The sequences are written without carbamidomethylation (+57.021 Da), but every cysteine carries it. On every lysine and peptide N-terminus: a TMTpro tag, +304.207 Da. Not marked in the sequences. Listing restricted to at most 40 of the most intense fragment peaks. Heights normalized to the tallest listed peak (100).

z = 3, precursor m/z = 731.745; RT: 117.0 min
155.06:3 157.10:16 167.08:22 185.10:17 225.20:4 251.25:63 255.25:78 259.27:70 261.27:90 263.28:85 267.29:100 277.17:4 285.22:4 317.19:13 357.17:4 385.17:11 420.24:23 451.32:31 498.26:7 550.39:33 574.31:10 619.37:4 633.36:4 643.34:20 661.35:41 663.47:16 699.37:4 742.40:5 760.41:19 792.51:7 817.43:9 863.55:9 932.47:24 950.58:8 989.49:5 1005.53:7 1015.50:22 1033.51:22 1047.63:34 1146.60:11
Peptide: DPGSVGDTIPSAELVK (near certain)
Modified residues: only the fixed ones
Molecular formula: C84[13C]14H163N19[15N]4O32
Theoretical neutral mass: 2192.2186 Da
Backbone bonds with an ion: 14 of 15
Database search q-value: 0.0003
Order taken from the database: P2-G3
Peak identities:
155.06 3 ?
157.10 16 ?
167.08 22 ?
185.10 17 ?
225.20 4 ?
251.25 63 ?
255.25 78 ?
259.27 70 ?
261.27 90 ?
263.28 85 ?
267.29 100 ?
277.17 4 ?
285.22 4 ?
317.19 13 ?
357.17 4 ?
385.17 11 internal-PSAE
420.24 23 b1
451.32 31 y1
498.26 7 internal-PSAEL
550.39 33 y2
574.31 10 b3
619.37 4 ?
633.36 4 ?
643.34 20 b4-H2O
661.35 41 b4
663.47 16 y3
699.37 4 ?
742.40 5 b5-H2O
760.41 19 b5
792.51 7 y4
817.43 9 b6
863.55 9 y5
932.47 24 b7
950.58 8 y6
989.49 5 ?
1005.53 7 ?
1015.50 22 b8-H2O
1033.51 22 b8
1047.63 34 y7
1146.60 11 b9

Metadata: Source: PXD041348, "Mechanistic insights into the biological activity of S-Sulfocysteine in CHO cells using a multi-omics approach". The biological material was derived from Cricetulus griseus. Recorded for this sample: run type: fraction series; strain: CHO-K1 GS; material: cells; extract: tryptic peptides, high pH reversed-phase fraction; fraction: fraction 2. Digest: trypsin. Acquired on timsTOF Pro.